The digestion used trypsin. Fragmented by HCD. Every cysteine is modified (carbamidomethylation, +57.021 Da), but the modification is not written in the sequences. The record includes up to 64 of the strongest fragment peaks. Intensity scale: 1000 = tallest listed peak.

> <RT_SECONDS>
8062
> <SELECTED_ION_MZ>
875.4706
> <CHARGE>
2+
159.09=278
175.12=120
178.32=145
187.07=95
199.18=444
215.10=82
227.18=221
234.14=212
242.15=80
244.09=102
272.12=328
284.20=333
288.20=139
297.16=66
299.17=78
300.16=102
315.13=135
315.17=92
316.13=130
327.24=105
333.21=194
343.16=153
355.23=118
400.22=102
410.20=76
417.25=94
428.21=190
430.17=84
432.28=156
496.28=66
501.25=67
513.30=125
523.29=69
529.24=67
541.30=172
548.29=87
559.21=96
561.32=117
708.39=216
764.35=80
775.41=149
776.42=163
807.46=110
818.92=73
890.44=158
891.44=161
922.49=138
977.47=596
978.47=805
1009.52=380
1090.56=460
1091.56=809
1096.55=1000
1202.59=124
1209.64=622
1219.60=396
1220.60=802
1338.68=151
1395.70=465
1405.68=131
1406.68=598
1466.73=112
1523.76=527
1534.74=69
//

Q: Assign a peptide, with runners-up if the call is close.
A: ILGAGELSSDVFEVVSK, probability 99%

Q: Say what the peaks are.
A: a2 = 199.18, b2 = 227.18, y2 = 234.14, internal-LGA = 242.15, b3 = 284.20, internal-LGAG = 299.17, internal-GEL = 300.16, internal-GAGE = 315.13, a4 = 327.24, y3 = 333.21, b4 = 355.23, y4 = 432.28, a6 = 513.30, b6-H2O = 523.29, b6 = 541.30, y5 = 561.32, y6 = 708.39, y7 = 807.46, y16++ = 818.92, y8 = 922.49, y9 = 1009.52, y10 = 1096.55, y11 = 1209.64, y12 = 1338.68, y13 = 1395.70, y14 = 1466.73, y15 = 1523.76
Probably co-isolated: VDGAWELSDNLMELR/2 at m/z 874.42, with y1 = 175.12, b2 = 215.10, b3 = 272.12, y2 = 288.20, b4 = 343.16, y3 = 417.25, b5 = 529.24, y4 = 548.29, y6 = 775.41, y7 = 890.44, y8 = 977.47, y9 = 1090.56, y10 = 1219.60, y11 = 1405.68